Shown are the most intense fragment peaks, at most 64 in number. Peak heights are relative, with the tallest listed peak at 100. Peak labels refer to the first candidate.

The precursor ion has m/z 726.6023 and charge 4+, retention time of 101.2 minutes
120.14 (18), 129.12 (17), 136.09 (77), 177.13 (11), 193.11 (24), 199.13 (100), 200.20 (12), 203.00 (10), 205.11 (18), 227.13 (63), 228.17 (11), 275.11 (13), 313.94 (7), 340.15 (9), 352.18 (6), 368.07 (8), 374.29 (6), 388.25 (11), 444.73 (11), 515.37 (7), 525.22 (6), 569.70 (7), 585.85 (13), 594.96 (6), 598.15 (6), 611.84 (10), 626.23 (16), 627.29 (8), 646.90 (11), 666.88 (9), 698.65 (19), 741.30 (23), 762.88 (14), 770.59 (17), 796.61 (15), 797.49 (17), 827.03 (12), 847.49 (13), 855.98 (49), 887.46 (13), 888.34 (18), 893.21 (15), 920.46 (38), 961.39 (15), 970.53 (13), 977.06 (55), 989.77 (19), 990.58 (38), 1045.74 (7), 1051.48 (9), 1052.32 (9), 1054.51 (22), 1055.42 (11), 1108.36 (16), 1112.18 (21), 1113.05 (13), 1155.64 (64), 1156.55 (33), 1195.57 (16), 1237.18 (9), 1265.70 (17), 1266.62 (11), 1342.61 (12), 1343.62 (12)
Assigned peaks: y3 +GAK at 275.11; y4 +I at 388.25; y5 +H at 525.22; y6 +T at 626.23; y6^2+ at 313.94; y7 +D at 741.30; y8 +F at 888.34; y8^2+ at 444.73; y9 +Y at 1051.48; y10 +G at 1108.36; y11 +S at 1195.57; y11^2+ at 598.15; y12 +F at 1342.61; y15^2+ +THL at 847.49; y17^2+ +DI at 961.39; y18^2+ +G at 989.77; y19^2+ +E at 1054.51; y20^2+ +D at 1112.18; y21^2+ +S at 1155.64; y22^2+ +Y at 1237.18; y23^2+ +G at 1265.70; y24^3+ +F at 893.21; b2 +LL at 227.13; b3 +F at 374.29; a2 at 199.13; Imm-F at 120.14; Imm-Y at 136.09; y6 M+1 at 627.29
Call: LLFGYSDEGDITHLFSGYFDTHIGAK (99%)
Modified residues: none | Molecular formula: C135H191N31O41 | Monoisotopic mass: 2902.3814 Da | Explained intensity: 52% | Backbone bonds with an ion: 19 of 25 | Precursor neutral mass: 2902.380 Da | Order taken from the database: D10-I11, T12-L14, G24-K26

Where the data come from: Proteins were digested with trypsin. Mass spectrometer Orbitrap Fusion, fragmentation HCD. Fragment masses are of low resolution, good to about 0.5 m/z.